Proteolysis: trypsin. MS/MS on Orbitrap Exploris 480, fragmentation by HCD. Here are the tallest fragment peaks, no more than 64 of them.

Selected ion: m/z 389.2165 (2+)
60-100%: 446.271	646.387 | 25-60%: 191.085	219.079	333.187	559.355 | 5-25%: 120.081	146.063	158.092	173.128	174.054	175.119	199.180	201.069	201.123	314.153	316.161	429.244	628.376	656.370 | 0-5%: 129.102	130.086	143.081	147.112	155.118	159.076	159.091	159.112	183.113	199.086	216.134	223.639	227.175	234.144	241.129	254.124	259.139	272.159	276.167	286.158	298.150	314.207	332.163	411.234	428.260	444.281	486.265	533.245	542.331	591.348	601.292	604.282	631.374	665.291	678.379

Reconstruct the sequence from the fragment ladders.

For the precursor at m/z 389.2165 in charge state 2+, the neutral mass is 776.418 Da.

Beginning at water plus a proton (19.018), read the y ions from the C-terminus:
y1 175.119: +156.101 = R
y2 276.167: +101.048 = T
y3 333.187: +57.020 = G
y4 446.271: +113.084 = L/I
y5 559.355: +113.084 = L/I
y6 646.387: +87.032 = S
Mass difference, last y ion to MH+: 131.04 = M

b ladder, starting at 1.007 for a proton, read from the N-terminus:
b2 219.079: +218.072 = a gap that may be A + M(+15.99), or M + S (this step gives no order)
b3 332.163: +113.084 = L/I

So the match is MSILGTR, and its mass works out to 776.421 Da. Caveat: nothing in these steps tells L from I.

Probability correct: 99%
Explained peaks: 175.119 -> y(1) | 276.167 -> y(2) | 333.187 -> y(3) | 446.271 -> y(4) | 223.639 -> y(4)(2+) | 559.355 -> y(5) | 646.387 -> y(6) | 219.079 -> b(2) | 332.163 -> b(3) | 158.092 -> y(1)-NH3 | 259.139 -> y(2)-NH3 | 316.161 -> y(3)-NH3 | 428.260 -> y(4)-H2O | 429.244 -> y(4)-NH3 | 542.331 -> y(5)-NH3 | 628.376 -> y(6)-H2O | 201.069 -> b(2)-H2O | 314.153 -> b(3)-H2O | 191.085 -> a(2) | 159.076 -> internal GT | 173.128 -> internal SI-CO | 183.113 -> internal SI-H2O | 199.180 -> internal IL-CO | 201.123 -> internal SI | 227.175 -> internal IL | 272.159 -> internal LGT | 314.207 -> internal SIL